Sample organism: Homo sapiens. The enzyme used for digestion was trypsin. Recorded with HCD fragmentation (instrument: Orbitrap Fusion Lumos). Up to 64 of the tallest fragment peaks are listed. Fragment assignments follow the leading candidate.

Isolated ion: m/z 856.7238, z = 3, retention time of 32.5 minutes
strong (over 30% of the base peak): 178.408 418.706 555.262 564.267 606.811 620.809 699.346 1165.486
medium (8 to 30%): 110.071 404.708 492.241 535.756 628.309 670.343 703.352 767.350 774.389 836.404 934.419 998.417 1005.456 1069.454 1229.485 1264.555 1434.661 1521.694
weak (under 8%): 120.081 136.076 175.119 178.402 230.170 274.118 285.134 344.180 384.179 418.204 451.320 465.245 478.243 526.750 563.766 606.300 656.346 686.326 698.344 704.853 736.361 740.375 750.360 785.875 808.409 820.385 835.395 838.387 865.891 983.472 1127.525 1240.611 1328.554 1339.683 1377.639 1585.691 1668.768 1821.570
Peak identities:
| m/z | ion |
|---|---|
| 175.119 | y1+ |
| 767.350 | y7+ |
| 384.179 | y7++ |
| 838.387 | y8+ |
| 998.417 | y9+ |
| 1069.454 | y10+ |
| 1229.485 | y11+ |
| 1328.554 | y12+ |
| 1585.691 | y15+ |
| 465.245 | b1+ |
| 628.309 | b2+ |
| 699.346 | b3+ |
| 836.404 | b4+ |
| 418.706 | b4++ |
| 983.472 | b5+ |
| 492.241 | b5++ |
| 535.756 | b6++ |
| 1127.525 | b7+ |
| 564.267 | b7++ |
| 1240.611 | b8+ |
| 620.809 | b8++ |
| 1339.683 | b9+ |
| 670.343 | b9++ |
| 750.360 | b10++ |
| 785.875 | b11++ |
| 865.891 | b12++ |
| 606.300 | y6-CH4SO+ |
| 703.352 | y7-CH4SO+ |
| 774.389 | y8-CH4SO+ |
| 934.419 | y9-CH4SO+ |
| 1005.456 | y10-CH4SO+ |
| 1165.486 | y11-CH4SO+ |
| 1264.555 | y12-CH4SO+ |
| 1377.639 | y13-CH4SO+ |
| 1434.661 | y14-CH4SO+ |
| 1521.694 | y15-CH4SO+ |
| 1668.768 | y16-CH4SO+ |
| 526.750 | b6-H2O++ |
| 555.262 | b7-H2O++ |
| 808.409 | a4+ |
| 835.395 | prec-CH4SO+++ |
| 285.134 | internal-HF |
| 110.071 | imm. H |
| 120.081 | imm. F |
| 136.076 | imm. Y |
Possible identities: {"(tmtpro)-C(cam)YAHFSGLVC(cam)AC(cam)APGYM(ox)GAR": "high, 99%"}
PTMs: a TMTpro tag on the N-terminus, carbamidomethylation on C1, carbamidomethylation on C10, carbamidomethylation on C12 and oxidation on M17; Calculated monoisotopic mass: 2567.1503 Da; Mass error: -0.3 ppm; Cleavages seen: 14 of 19; From protein: Delta-like protein 3 (DLL3, Q9NYJ7); Protein positions: 444-463; Taxon: Homo sapiens; Neutral mass: 2567.150 Da; Order taken from the database: P14-A19